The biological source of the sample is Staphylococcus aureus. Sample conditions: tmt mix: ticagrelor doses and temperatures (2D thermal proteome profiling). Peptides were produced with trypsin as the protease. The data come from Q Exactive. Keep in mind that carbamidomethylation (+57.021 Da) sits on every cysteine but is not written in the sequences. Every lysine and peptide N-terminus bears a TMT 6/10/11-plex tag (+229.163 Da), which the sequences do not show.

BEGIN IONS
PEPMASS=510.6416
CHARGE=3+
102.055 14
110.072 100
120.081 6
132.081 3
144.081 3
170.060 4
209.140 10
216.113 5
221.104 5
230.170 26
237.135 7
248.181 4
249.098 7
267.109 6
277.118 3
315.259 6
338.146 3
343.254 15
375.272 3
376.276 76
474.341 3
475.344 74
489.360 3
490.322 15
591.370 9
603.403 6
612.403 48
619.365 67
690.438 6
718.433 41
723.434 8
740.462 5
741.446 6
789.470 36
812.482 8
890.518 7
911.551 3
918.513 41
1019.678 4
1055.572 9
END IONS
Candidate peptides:
1. IFEVAEHVK [very strong]
PTMs: only the fixed ones; Formula: C66[13C]8H118N14[15N]2O18; Calculated monoisotopic mass: 1528.9019 Da; Mass error: +0.7 ppm; Matched intensity: 93%; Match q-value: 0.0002; Neutral mass: 1528.903 Da; Stretches of unproven order: none
Peak assignments:
immonium E	102.055
immonium H	110.072
immonium F	120.081
int HV-CO	209.140
tag ion	230.170
int HV	237.135
int EH-H2O	249.098
int EH	267.109
int FE	277.118
a1	315.259
int AEH	338.146
b1	343.254
y1	376.276
y2	475.344
b2	490.322
a3	591.370
y3	612.403
b3	619.365
a4	690.438
b4	718.433
y4-H2O	723.434
y4	741.446
b5	789.470
y5	812.482
a6	890.518
y6	911.551
b6	918.513
b7	1055.572